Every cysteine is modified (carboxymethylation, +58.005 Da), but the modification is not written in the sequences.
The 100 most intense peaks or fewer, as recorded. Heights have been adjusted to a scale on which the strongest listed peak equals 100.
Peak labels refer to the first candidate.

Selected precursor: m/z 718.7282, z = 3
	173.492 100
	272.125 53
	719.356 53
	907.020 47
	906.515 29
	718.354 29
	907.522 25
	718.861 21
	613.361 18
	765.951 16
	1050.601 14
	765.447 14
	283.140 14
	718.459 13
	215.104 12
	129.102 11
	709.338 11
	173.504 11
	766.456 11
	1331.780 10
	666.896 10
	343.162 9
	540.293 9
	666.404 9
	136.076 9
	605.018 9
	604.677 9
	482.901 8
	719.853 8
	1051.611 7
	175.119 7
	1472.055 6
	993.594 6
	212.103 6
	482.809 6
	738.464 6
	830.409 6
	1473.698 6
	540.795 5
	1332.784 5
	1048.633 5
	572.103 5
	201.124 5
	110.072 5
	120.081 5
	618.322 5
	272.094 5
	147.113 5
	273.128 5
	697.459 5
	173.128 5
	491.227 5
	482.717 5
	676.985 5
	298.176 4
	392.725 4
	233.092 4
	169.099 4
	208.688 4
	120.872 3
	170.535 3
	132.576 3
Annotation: 175.12 is y1; 738.46 is y6; 993.59 is y9; 1050.60 is y10; 1331.78 is y13; 765.45 is y15(2+); 906.52 is y19(2+); 215.10 is b2; 272.13 is b3; 343.16 is b4; 212.10 is PGG internal; 283.14 is GAPG internal; 273.13 is b3 13C; 765.95 is y15(2+) 13C; 766.46 is y15(2+) 13C2; 907.02 is y19(2+) 13C; 907.52 is y19(2+) 13C2; 1051.61 is y10 13C; 1332.78 is y13 13C
Possible identities: {"[+27.9949]-SVGAPGGAPTPALGPSAPQKPLR": "very low", "S[+27.9949]VGAPGGAPTPALGPSAPQKPLR": "very low"}
Same sequence; the site is what is uncertain.
Precursor neutral mass: 2153.163 Da

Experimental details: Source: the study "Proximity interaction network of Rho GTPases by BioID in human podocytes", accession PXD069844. The sample was obtained from Homo sapiens. BioID proximity labelling in immortalized human podocytes with BirA-tagged RhoA, Rac1 and Cdc42 baits. Baits cover wild-type, nucleotide-free and constitutively active forms to map interactors of each nucleotide state. Peptides were produced with trypsin as the protease. Acquired on Orbitrap Fusion.